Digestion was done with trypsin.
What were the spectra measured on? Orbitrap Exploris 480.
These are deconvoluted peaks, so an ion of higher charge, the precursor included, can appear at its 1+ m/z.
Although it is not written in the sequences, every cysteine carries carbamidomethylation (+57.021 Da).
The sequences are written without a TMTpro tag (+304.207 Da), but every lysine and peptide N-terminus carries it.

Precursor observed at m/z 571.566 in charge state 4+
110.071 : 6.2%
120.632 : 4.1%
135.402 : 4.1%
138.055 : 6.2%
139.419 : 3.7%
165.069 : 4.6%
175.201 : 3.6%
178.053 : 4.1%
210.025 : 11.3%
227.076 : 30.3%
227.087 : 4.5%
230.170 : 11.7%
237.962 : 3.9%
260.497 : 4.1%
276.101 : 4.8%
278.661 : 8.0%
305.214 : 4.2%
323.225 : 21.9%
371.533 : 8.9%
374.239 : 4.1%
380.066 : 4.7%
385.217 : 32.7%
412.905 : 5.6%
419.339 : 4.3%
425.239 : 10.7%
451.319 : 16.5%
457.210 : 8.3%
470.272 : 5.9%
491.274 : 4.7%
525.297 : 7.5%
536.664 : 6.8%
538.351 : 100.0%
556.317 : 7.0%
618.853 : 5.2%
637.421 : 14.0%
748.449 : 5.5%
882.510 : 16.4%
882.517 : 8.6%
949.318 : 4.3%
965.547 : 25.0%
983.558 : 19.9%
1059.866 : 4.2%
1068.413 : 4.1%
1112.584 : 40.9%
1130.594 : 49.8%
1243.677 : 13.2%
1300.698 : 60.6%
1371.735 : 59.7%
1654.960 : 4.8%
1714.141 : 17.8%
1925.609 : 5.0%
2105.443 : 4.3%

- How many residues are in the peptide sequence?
  Peptide length = 16 residues.

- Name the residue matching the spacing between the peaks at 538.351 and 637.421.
  Between the peaks lies a gap of 99.070, matching valine (V), for which the residue mass is 99.068.

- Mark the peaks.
  - imm H, 110.071
- int M(ox)Q, 276.101
- b3++, 278.661
- cleaved tag, 305.214
- y4-H2O++, 374.239
- b5++, 385.217
- y1+, 451.319
- y2+, 538.351
- b3+, 556.317
- y3+, 637.421
- y4-NH3+, 748.449
- b6+, 882.510
- b7-H2O+, 965.547
- b7+, 983.558
- b8-H2O+, 1112.584
- b8+, 1130.594
- b9+, 1243.677
- b10+, 1300.698
- b11+, 1371.735

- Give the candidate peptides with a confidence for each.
  GGHVNLTM(ox)LGAM(ox)QVSK
How sure: 0.99